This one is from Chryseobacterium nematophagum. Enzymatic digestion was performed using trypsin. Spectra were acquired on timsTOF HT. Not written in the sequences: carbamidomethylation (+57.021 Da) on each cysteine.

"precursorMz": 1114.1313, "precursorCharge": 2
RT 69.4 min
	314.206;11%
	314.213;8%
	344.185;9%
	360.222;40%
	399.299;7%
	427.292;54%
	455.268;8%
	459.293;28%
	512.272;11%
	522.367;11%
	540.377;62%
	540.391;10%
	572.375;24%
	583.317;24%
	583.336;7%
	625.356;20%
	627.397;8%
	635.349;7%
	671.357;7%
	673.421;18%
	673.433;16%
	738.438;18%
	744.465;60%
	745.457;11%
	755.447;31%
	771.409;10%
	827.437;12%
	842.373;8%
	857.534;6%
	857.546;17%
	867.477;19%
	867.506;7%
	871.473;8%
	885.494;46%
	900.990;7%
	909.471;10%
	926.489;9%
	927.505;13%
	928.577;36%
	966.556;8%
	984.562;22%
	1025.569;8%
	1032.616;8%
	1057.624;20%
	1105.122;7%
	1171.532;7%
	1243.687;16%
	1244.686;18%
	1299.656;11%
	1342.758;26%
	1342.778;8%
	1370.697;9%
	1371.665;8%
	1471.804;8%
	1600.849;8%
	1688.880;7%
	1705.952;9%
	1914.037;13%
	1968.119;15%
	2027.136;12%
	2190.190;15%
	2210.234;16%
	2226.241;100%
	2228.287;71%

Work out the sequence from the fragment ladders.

The uncharged mass of the precursor at m/z 1114.1313 (2+) is 2226.248 Da.

y ladder as read from the C-terminus, with water plus a proton (19.018) as the base:
y? 360.222: +341.204 = a stretch of undetermined residues
y? 459.293: +99.071 = V
y? 572.375: +113.082 = L/I
y? 673.421: +101.046 = T
y? 744.465: +71.044 = A
y? 857.546: +113.081 = L/I
y? 928.577: +71.031 = A
y? 1057.624: +129.047 = E
y? 1243.687: +186.063 = a gap that fits W, or A + D, or E + G (order open)
y? 1342.758: +99.071 = V
y? 1471.804: +129.046 = E
y? 1600.849: +129.045 = E
y? 1914.037: +313.188 = a stretch of undetermined residues
y? 2027.136: +113.099 = L/I
The whole peptide (MH+) lies 200.12 above the last y ion, matching a gap that fits L/I + S, or T + V (order open)

Stepping through the b ions from the N-terminus, beginning from a proton (1.007):
b? 314.206: +313.199 = a stretch of undetermined residues
b? 427.292: +113.086 = L/I
b? 540.377: +113.085 = L/I
b? 627.397: +87.020 = S
b? 885.494: +258.097 = a gap consistent with E + E
b? 984.562: +99.068 = V
b? 1299.656: +315.094 = a stretch of undetermined residues
b? 1370.697: +71.041 = A

These steps get as far as {200.12}LLLSEEV{186.063}EALATLV{341.204}, leaving the gaps open. Read L as L or I.

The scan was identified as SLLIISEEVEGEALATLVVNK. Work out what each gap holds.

200.12: SL, 200.116 by calculation
186.063: EG, 186.064 by calculation
341.204: VNK, 341.206 by calculation
Calculated mass 2226.236 Da; observed 2226.248 Da.

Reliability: 0.99
Marked peaks: 314.206 [b3] | 360.222 [y3] | 399.299 [a4] | 427.292 [b4] | 459.293 [y4] | 522.367 [b5-H2O] | 540.377 [b5] | 572.375 [y5] | 627.397 [b6] | 673.421 [y6] | 738.438 [b7-H2O] | 744.465 [y7] | 857.546 [y8] | 867.477 [b8-H2O] | 885.494 [b8] | 900.990 [y17^2] | 928.577 [y9] | 966.556 [b9-H2O] | 984.562 [b9] | 1057.624 [y10] | 1105.122 [prec-H2O^2] | 1243.687 [y12] | 1244.686 [y12+i] | 1299.656 [b12] | 1342.758 [y13] | 1370.697 [b13] | 1471.804 [y14] | 1600.849 [y15] | 1914.037 [y18] | 2027.136 [y19]